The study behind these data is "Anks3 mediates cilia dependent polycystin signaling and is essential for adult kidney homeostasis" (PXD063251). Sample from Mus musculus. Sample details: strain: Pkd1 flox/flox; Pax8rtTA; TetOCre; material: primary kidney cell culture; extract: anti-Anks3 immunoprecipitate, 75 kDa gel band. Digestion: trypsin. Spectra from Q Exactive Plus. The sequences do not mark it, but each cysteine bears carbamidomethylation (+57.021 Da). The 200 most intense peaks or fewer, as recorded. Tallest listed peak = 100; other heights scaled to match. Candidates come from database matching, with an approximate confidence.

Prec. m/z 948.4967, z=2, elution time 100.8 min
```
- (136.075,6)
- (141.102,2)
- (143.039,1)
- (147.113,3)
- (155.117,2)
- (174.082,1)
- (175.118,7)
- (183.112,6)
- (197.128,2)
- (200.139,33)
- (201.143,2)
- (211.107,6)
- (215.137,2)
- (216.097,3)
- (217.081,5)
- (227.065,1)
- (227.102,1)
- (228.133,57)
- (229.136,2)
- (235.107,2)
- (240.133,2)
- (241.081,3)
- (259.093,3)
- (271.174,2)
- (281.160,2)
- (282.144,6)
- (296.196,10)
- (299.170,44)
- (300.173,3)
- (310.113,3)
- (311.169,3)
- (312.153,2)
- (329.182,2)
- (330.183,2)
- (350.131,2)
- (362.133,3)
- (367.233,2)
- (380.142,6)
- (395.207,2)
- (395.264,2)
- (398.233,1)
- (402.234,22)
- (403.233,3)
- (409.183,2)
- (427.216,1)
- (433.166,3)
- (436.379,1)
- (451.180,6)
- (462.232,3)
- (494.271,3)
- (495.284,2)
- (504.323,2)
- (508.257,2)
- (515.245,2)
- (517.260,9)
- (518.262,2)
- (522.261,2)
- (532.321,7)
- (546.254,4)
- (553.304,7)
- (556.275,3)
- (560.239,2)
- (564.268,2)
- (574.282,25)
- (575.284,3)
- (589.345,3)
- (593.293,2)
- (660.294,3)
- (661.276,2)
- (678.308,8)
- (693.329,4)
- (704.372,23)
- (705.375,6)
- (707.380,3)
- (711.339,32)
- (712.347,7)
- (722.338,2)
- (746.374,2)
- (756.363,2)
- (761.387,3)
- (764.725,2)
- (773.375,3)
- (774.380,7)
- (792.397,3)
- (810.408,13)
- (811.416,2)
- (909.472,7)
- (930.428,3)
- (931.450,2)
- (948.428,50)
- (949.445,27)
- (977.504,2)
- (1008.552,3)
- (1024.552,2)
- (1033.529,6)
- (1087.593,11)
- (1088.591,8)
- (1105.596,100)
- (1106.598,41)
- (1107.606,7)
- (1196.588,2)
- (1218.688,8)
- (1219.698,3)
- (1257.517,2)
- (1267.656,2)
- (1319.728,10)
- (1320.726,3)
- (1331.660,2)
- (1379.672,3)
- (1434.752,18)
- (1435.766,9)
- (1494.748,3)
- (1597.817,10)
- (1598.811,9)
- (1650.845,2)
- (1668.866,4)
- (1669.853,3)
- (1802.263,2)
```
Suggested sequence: NLAYDTLPVVVHGN(+0.98)GPTK
Match probability: 99%
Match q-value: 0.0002
Observed mass: 1894.979 Da
Residues whose order the peaks leave open: N1-L2, G15-T17
Annotated peaks: {"136.075": "imm(Y)", "147.113": "y1", "197.128": "internal PV", "200.139": "a2", "201.143": "a2+i", "211.107": "b2-NH3", "215.137": "internal TL", "217.081": "internal DT", "228.133": "b2", "229.136": "b2+i", "235.107": "internal AY", "271.174": "a3", "281.160": "b3-H2O", "282.144": "b3-NH3", "296.196": "internal PVV", "299.170": "b3", "300.173": "b3+i", "310.113": "internal HGN(+0.98)", "350.131": "internal AYD", "362.133": "internal YDT-H2O", "380.142": "internal YDT", "395.264": "internal PVVV", "402.234": "y4", "403.233": "y4+i", "409.183": "internal VHGN(+0.98)", "427.216": "internal DTLP", "451.180": "internal AYDT", "462.232": "b4", "517.260": "y5", "518.262": "y5+i", "532.321": "internal PVVVH", "553.304": "y11²⁺", "556.275": "y6-H2O", "560.239": "b5-NH3", "574.282": "y6", "575.284": "y6+i", "589.345": "internal PVVVHG", "660.294": "b6-H2O", "661.276": "b6-NH3", "678.308": "b6", "693.329": "y7-H2O", "711.339": "y7", "712.347": "y7+i", "773.375": "b7-H2O", "792.397": "y8-H2O", "810.408": "y8", "811.416": "y8+i", "909.472": "y9", "1008.552": "y10", "1087.593": "y11-H2O", "1088.591": "y11-H2O+i", "1105.596": "y11", "1106.598": "y11+i", "1107.606": "y11+2i", "1218.688": "y12", "1219.698": "y12+i", "1319.728": "y13", "1320.726": "y13+i", "1434.752": "y14", "1435.766": "y14+i", "1494.748": "b14", "1597.817": "y15", "1598.811": "y15+i", "1650.845": "y16-H2O", "1668.866": "y16"}